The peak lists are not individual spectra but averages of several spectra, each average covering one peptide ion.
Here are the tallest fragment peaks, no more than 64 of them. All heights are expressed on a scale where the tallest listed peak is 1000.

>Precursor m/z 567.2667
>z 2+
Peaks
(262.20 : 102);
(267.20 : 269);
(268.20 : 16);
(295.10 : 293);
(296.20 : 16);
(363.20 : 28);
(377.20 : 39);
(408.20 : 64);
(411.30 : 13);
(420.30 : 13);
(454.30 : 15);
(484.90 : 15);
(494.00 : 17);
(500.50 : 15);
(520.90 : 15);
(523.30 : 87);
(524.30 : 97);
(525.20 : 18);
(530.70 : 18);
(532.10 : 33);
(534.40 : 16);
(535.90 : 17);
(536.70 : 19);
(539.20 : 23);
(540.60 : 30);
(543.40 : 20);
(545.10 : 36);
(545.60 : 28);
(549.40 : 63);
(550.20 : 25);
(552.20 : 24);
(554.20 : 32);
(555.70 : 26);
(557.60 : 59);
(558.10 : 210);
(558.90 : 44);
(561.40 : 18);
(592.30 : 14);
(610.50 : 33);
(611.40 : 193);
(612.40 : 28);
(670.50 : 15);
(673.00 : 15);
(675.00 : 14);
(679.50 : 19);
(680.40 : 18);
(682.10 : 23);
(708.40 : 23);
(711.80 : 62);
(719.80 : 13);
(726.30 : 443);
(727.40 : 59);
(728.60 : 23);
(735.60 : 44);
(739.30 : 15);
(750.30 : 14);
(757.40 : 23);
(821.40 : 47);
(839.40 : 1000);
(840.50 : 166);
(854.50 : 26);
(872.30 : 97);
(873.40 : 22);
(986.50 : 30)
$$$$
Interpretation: FFLDSFDSR [almost certain, 99%]
PTMs: none | Elemental formula: C53H72N12O16 | Matched intensity: 77% | Bond coverage: 7 of 8 | Protein match: U3 small nucleolar RNA-associated protein 10 (utp10, O60179) | Residues: 1390-1398 | Species: Schizosaccharomyces pombe | Stretches of unproven order: S8-R9
Explained peaks: y7 (839.40), y6 (726.30), b2 (295.10), a2 (267.20), prec-H2O²⁺ (558.10), y5 (611.40), y7 iso1 (840.50), y2 (262.20), y4 (524.30), b7 (872.30), b4 (523.30), b3 (408.20), y6 iso1 (727.40), y7-H2O (821.40), y3 (377.20), y8 (986.50), y5 iso1 (612.40), b7-H2O (854.50), y6-H2O (708.40), b6 (757.40), b7 iso1 (873.40), y4 iso1 (525.20)

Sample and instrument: Material from Schizosaccharomyces pombe was analysed. Fragmentation technique: CID. Fragment masses are of low resolution, good to about 0.5 m/z.